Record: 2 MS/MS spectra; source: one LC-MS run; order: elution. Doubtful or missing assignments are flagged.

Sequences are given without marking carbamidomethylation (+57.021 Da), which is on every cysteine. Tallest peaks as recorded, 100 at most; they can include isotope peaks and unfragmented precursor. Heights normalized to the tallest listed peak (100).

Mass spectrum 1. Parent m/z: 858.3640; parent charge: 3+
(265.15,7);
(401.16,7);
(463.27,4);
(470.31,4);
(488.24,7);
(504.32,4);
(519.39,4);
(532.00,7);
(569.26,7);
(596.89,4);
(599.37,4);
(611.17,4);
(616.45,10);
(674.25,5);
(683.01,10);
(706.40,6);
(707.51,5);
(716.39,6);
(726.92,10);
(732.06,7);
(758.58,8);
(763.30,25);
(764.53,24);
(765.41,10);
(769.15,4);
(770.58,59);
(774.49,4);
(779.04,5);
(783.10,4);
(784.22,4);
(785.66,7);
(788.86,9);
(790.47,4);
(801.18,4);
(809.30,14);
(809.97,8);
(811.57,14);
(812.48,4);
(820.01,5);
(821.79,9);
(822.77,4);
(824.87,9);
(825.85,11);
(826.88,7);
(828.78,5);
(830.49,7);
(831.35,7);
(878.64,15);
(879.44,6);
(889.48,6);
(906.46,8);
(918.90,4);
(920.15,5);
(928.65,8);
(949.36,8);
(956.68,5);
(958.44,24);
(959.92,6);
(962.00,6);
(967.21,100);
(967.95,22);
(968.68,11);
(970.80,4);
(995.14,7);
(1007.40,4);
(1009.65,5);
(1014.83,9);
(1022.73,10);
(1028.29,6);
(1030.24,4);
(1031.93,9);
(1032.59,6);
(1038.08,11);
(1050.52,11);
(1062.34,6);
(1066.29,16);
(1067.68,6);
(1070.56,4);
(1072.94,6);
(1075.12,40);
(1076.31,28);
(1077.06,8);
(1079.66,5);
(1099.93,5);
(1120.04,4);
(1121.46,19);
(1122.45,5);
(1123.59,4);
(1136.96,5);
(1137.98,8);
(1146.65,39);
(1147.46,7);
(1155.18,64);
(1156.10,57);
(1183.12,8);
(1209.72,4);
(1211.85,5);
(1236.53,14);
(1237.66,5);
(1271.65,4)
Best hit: TYCSEPEKVDKDNEDFQESN[Ammonia-loss]R
Probability correct: 60%
Could also be: TYCSEPEKVDKDNEDFQ[Ammonia-loss]ESNR, probability 10%
Too few site-determining ions to place the modification firmly.
Marked peaks (first sequence):
967.21 → y16++
1155.18 → y19++
770.58 → y19+++
1075.12 → y18++
763.30 → y6
1121.46 → y9
878.64 → y7
1236.53 → y10 or y20++
683.01 → y11++
726.92 → b12++
616.45 → y5
1031.93 → y17++
824.87 → y20+++
265.15 → b2
488.24 → y4
1122.45 → y9 iso1
1007.40 → y8

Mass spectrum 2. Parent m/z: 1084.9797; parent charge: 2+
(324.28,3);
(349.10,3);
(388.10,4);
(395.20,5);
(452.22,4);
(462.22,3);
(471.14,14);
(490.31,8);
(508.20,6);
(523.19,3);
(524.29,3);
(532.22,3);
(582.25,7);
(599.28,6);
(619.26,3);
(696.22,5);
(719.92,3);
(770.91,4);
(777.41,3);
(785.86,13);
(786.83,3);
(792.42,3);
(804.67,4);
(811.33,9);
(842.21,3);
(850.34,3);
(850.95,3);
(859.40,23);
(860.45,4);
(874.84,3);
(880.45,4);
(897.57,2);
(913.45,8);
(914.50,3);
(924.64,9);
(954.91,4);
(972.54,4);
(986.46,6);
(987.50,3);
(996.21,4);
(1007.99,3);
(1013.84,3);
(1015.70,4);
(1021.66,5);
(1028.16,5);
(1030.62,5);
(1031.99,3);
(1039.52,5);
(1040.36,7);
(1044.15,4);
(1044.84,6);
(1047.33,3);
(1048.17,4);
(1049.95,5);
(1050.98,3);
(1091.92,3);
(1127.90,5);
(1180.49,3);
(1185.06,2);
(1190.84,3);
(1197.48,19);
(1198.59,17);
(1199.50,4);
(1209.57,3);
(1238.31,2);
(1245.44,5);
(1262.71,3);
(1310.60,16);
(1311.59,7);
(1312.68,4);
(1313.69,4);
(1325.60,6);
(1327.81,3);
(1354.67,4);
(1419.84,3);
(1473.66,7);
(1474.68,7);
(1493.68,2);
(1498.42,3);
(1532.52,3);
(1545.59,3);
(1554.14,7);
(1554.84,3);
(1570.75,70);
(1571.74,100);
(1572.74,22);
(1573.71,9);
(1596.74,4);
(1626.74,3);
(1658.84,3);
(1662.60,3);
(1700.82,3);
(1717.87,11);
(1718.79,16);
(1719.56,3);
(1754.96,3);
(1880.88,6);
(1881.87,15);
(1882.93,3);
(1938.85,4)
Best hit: KCYFPYLEN[Ammonia-loss]GYNQNYGR
Probability correct: 60%
Could also be: KCYFPYLENGYN[Ammonia-loss]QNYGR, probability 10%
Too few site-determining ions to place the modification firmly.
Marked peaks (first sequence):
1570.75 → y13
859.40 → b6
1197.48 → y10
1198.59 → b9
1310.60 → y11
785.86 → y13++
1717.87 → y14
1311.59 → y11 iso1
582.25 → b4-NH3
1473.66 → y12
1474.68 → y12 iso1
599.28 → b4
1880.88 → y15
395.20 → y3
452.22 → b3
972.54 → b7
860.45 → b6 iso1
1199.50 → b9 iso1
1700.82 → y14-NH3

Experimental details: Species: Homo sapiens. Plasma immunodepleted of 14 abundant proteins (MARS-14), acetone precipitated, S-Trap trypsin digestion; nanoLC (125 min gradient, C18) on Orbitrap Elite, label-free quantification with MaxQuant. Sample conditions: material: blood plasma, immunodepleted of 14 abundant proteins. Peptides were generated by digestion with trypsin. Instrument: LTQ Orbitrap Elite; fragmentation: CID. Fragment masses are of low resolution, good to about 0.5 m/z.